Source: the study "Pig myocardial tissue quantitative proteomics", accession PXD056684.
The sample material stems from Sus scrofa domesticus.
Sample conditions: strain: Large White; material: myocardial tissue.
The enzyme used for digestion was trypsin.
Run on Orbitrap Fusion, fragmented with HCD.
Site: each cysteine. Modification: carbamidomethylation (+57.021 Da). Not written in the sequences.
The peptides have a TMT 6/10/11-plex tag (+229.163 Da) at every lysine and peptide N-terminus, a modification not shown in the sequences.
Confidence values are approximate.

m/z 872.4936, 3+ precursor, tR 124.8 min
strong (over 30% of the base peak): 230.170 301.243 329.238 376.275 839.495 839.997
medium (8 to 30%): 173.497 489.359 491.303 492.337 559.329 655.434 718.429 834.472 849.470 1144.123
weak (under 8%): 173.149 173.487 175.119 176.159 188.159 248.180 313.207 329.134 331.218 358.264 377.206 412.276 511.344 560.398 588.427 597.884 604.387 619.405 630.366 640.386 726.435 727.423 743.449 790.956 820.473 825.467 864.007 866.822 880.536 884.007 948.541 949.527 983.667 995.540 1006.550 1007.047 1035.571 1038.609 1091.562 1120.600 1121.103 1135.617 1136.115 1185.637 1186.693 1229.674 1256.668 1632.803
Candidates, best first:
1) VPSIKPNAGEESVMNLDK (99%)
Calculated monoisotopic mass: 2614.4609 Da | Matched intensity: 64% | Bonds covered: 12 of 17 | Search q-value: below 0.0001 | Measured neutral mass: 2614.459 Da
Fragment annotation: tag ion (230.170); a1 (301.243); b1 (329.238); y1-H2O (358.264); y1 (376.275); y2 (491.303); b5++ (492.337); b7++ (597.884); y3 (604.387); internal PSIK (655.434); y4 (718.429); b10++ (726.435); b11++ (790.956); b12-H2O++ (825.467); b12++ (834.472); y5 (849.470); parent-NH3+++ (866.822); b13++ (884.007); y6 (948.541); b14++ (949.527); b5 (983.667); y14++ (995.540); b15++ (1006.550); b15++ M+1 (1007.047); y7 (1035.571); b17++ (1120.600); b17++ M+1 (1121.103); y17-NH3++ (1135.617); y17-NH3++ M+1 (1136.115); y17++ (1144.123); y13 (1632.803)
Probable co-eluting peptide: TLDALENAQAIK (2+, m/z 873.01): y2 (489.359); b3 (559.329); y3 (560.398); b4 (630.366); b5 (743.449); b9 (1185.637); y9 (1186.693); b10 (1256.668)